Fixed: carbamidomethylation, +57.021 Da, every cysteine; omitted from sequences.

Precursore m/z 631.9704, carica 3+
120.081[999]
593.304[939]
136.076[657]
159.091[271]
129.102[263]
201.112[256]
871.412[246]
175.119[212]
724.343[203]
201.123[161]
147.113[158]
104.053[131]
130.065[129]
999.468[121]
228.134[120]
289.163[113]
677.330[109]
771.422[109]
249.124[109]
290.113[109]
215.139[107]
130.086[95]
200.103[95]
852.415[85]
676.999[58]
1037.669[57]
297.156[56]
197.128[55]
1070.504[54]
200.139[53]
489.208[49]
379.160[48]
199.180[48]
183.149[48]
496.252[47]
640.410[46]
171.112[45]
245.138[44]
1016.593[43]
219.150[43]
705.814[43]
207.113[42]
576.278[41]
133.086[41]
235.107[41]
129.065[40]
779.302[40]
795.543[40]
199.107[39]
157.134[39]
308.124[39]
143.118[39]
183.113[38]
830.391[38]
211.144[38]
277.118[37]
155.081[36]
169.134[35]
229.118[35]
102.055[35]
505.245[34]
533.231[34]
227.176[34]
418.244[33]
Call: GSYAGAFGLAQFMPSSFR, 99%
Modified residues: none
Elemental formula: C87H124N22O24S
Monoisotopic mass: 1892.8880 Da
Explained intensity: 57%
Backbone bonds with an ion: 9 of 17
Precursor neutral mass: 1892.889 Da
What each peak is:
mz,ion
175.119,y1
496.252,y4
593.304,y5
297.156,y5++
724.343,y6
871.412,y7
999.468,y8
1070.504,y9
308.124,b3
379.160,b4
576.278,y5-NH3
290.113,b3-H2O
489.208,b6-H2O
129.065,internal-AG
143.118,internal-GL-CO
171.112,internal-GL
200.103,internal-AQ
207.113,internal-YA-CO
235.107,internal-YA
104.053,M immonium
120.081,F immonium
136.076,Y immonium

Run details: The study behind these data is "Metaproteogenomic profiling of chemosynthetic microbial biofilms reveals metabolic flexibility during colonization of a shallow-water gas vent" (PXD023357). Sample details: organism: microbial mat metagenome (Epsilon- and Gammaproteobacteria); material: filamentous microbial biofilm; setting: shallow-water marine gas vent, about 3 m depth; extract: total protein, Laemmli buffer and urea, in-gel trypsin digest; method: label-free nanoLC-MS/MS, C18, Q Exactive HF, data-dependent acquisition. The peptides come from proteins digested with trypsin.